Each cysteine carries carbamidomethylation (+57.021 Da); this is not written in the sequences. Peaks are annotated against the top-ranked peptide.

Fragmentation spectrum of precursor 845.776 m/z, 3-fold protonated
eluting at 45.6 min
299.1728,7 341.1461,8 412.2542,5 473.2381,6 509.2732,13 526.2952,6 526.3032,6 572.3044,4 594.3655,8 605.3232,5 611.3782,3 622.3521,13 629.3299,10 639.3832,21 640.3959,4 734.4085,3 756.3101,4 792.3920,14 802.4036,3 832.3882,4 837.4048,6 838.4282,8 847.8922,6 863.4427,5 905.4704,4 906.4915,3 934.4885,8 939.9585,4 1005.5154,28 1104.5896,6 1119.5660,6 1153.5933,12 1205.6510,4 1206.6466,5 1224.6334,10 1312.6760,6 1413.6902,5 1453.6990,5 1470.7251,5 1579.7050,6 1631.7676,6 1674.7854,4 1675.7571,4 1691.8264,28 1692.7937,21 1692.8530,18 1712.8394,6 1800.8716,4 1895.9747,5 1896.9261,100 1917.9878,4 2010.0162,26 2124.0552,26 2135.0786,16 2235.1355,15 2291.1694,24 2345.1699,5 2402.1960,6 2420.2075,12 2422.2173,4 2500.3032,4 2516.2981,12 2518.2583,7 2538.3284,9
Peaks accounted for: 734.4085 [y7] | 863.4427 [y8] | 934.4885 [y9] | 1104.5896 [y11] | 1205.6510 [y12] | 1712.8394 [y17] | 1896.9261 [y19] | 2010.0162 [y20] | 1005.5154 [y20 2+] | 2124.0552 [y21] | 2422.2173 [y24] | 299.1728 [b3] | 412.2542 [b4] | 526.2952 [b5] | 639.3832 [b6] | 939.9585 [y19-H2O 2+] | 509.2732 [b5-NH3] | 622.3521 [b6-NH3] | 1312.6760 [b13-H2O] | 1413.6902 [b14-H2O] | 1470.7251 [b15-H2O] | 1206.6466 [y12 iso1]
Proposed peptide: IGQLNLPSSGDFTTGLAQ[+0.9840]SSDIGKK - highly likely
Modifications: deamidation on Q18
Chemical formula: C109H179N29O40
Monoisotopic mass: 2534.2864 Da
Explained intensity: 47%
Bonds covered: 11 of 24
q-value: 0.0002
From protein: Periplasmic beta-glucosidase (bglX, A0A3M7L6Z4)
Species: Chryseobacterium nematophagum

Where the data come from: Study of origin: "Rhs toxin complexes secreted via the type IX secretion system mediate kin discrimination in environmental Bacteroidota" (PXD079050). This one is from Chryseobacterium nematophagum. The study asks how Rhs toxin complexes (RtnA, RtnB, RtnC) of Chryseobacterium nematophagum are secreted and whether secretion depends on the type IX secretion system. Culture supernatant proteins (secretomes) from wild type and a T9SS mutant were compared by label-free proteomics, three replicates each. Recorded for this sample: material: culture supernatant (secreted proteins); time: overnight culture; extract: TCA precipitation. The sample was digested using trypsin. The instrument used was timsTOF HT.